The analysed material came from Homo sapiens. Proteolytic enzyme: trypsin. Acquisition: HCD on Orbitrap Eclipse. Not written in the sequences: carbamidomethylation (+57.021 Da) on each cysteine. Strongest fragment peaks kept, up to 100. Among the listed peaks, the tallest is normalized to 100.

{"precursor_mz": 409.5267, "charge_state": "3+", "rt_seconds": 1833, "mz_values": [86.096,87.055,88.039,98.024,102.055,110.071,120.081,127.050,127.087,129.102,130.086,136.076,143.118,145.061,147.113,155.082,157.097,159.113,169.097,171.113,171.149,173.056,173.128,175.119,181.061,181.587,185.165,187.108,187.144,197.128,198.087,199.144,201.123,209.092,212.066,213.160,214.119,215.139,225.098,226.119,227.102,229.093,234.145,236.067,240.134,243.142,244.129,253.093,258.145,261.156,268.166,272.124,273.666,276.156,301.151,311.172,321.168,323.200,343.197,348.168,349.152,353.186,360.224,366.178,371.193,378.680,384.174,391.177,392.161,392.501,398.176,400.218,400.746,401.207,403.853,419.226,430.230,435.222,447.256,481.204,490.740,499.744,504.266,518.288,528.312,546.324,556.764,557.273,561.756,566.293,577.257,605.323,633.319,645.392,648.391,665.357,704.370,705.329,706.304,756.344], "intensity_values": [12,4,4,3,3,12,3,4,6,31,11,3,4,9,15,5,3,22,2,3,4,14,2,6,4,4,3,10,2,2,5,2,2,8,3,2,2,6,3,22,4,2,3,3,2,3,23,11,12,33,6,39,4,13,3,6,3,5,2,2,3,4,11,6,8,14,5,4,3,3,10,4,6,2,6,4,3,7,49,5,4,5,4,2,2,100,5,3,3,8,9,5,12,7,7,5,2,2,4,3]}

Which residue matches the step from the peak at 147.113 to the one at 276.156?
Observed difference: 129.043. Matching residue: glutamate (E). Residue mass: 129.043.

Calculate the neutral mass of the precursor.
Multiplying (m/z − 1.00728) by 3 gives a neutral mass of 1225.558 Da.

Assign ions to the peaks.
{"y1 +K": 147.113, "y2 +E": 276.156, "y4 +ID": 504.266, "y5^2 +H": 321.168, "y6^2 +D": 378.680, "y7^2 +I": 435.222, "y8^2 +Q(deam)": 499.744, "y9^2 +N": 556.764, "b2 +NN": 229.093, "y1-H2O": 129.102, "y1-NH3": 130.086, "y2-H2O": 258.145, "y8-H2O^2": 490.740, "b2-NH3": 212.066, "a1": 87.055, "prec-NH3^3": 403.853, "immonium L/I": 86.096, "immonium D": 88.039, "immonium E": 102.055, "immonium H": 110.071}

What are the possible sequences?
NNQ(deam)IDHIDEK
Confidence: 0.95
Close rivals: none in contention

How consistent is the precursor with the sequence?
Calculated m/z: 409.5264; error: +0.6 ppm.

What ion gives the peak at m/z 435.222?
What appears at m/z 435.222 is y7^2, namely the last 7 residues (IDHIDEK), charge 2+.